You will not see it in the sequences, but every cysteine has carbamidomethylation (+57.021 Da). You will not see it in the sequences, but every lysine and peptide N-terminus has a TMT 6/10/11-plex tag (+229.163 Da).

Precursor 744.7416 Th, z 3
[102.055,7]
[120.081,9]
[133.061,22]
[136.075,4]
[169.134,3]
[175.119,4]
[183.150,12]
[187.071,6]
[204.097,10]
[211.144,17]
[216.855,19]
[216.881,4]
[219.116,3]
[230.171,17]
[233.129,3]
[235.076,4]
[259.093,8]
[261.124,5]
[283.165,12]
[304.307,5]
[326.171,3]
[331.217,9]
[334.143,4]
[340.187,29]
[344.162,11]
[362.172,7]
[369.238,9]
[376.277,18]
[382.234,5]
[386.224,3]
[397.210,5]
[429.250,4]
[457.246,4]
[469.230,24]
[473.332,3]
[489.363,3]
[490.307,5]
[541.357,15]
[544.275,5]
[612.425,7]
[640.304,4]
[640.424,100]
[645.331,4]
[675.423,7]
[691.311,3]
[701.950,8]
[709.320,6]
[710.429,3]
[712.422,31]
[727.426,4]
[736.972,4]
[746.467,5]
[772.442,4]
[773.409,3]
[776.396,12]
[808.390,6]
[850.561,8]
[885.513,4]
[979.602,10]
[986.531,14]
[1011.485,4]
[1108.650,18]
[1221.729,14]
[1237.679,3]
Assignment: TPIVPLEELPYTLSM(ox)VAN [moderate]; else TPIVPLEELP(ox)YTLSMVAN [very low]
Source protein: von Willebrand factor A domain-containing protein 5A (Vwa5al1, D4A1U8) | Location: 285-302 | Protein's organism: Rattus norvegicus | Precursor neutral mass: 2231.203 Da
Ions assigned (top candidate): y1 = 133.061; y2 = 204.097; y9 = 1011.485; b1 = 331.217; b3 = 541.357; b4 = 640.424; b6 = 850.561; b7 = 979.602; b8 = 1108.650; b9 = 1221.729; y2-NH3 = 187.071; a4 = 612.425; SM(ox)V internal = 334.143; PLE internal = 340.187; PYT-H2O internal = 344.162; PYT internal = 362.172; PLEE internal = 469.230; PYTLSM(ox) internal = 709.320; E immonium = 102.055; Y immonium = 136.075; tag ion = 230.171

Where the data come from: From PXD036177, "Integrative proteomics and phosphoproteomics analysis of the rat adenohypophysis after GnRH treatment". Source species: Rattus norvegicus. Conditions of this sample: material: adenohypophysis; multiplexed conditions: negative control and GnRH (gonadorelin) treated. The peptides come from proteins digested with trypsin. Mass spectrometer: Q Exactive HF. Fragmentation method: HCD.